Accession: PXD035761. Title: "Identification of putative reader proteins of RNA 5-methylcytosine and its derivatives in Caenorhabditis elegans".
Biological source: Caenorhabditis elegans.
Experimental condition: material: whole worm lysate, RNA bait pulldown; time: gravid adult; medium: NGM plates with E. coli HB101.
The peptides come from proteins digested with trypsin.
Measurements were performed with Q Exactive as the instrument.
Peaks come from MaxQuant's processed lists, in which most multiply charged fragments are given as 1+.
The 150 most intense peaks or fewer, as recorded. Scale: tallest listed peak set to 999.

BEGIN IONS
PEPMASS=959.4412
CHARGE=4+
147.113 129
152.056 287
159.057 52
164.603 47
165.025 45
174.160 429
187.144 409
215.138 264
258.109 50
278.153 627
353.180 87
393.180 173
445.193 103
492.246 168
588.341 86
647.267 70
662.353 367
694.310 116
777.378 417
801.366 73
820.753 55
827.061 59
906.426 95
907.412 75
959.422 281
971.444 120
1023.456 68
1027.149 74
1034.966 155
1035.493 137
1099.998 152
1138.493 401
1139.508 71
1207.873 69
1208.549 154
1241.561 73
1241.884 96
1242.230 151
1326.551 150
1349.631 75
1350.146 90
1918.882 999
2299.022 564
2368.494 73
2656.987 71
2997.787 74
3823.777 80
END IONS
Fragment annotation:
m/z 147.113: y1 +K
m/z 278.153: y2 +M
m/z 393.180: y3 +D
m/z 492.246: y4 +V
m/z 662.353: y6 +AV
m/z 777.378: y7 +N[+0.9840]
m/z 906.426: y15(2+)
m/z 1034.966: y17(2+) +QE
m/z 2299.022: y19 +TE
m/z 215.138: b2 +IT
m/z 445.193: b4 +DD
m/z 1023.456: b9
m/z 1138.493: b10 +D
m/z 187.144: a2
m/z 258.109: internal-EQ
Top hit: ITDDLEAHQDPSTLTEQEEQRVC[+57.0215]YAQN[+0.9840]AVVDMK - very likely, 90%
Bonds covered: 13 of 32
Organism: Caenorhabditis elegans
Neutral mass: 3833.736 Da
Stretches of unproven order: I1-T2, L5-Q9, P11-L14, T15-E16, Q17-E18, E19-Q26, A28-V29